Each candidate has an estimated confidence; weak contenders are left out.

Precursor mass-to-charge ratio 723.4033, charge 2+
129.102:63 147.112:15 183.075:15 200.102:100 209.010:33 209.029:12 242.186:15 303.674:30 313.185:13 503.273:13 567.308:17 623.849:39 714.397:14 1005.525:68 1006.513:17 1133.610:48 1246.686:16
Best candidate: AQLKGSKTEENLK (highly likely)
PTMs: none | Elemental formula: C61H108N18O22 | Theoretical neutral mass: 1444.7886 Da | Cleavages seen: 5 of 12 | Order taken from the database: A1-Q2, G5-E9, E10-L12
Fragment assignments:
129.102,y1-H2O+
147.112,y1+
183.075,b2-NH3+
200.102,b2+
242.186,y2-H2O+
313.185,b3+
503.273,y4+
567.308,y10++
623.849,y11++
714.397,precursor-H2O++
1005.525,y9+
1133.610,y10+
1246.686,y11+

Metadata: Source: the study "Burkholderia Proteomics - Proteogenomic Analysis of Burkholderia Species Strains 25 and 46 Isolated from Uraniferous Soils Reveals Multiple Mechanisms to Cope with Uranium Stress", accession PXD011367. Species: Burkholderia sp. H5.7(2011). Conditions of this sample: strain: SRS-46; genome: SAMN08567954; material: cells; treatment: uranyl nitrate; dose: 1000 µM uranium; time: 1 day; medium: 4 M medium with 0.04% yeast extract. The protein sample was treated with trypsin for digestion. Recorded on Q Exactive.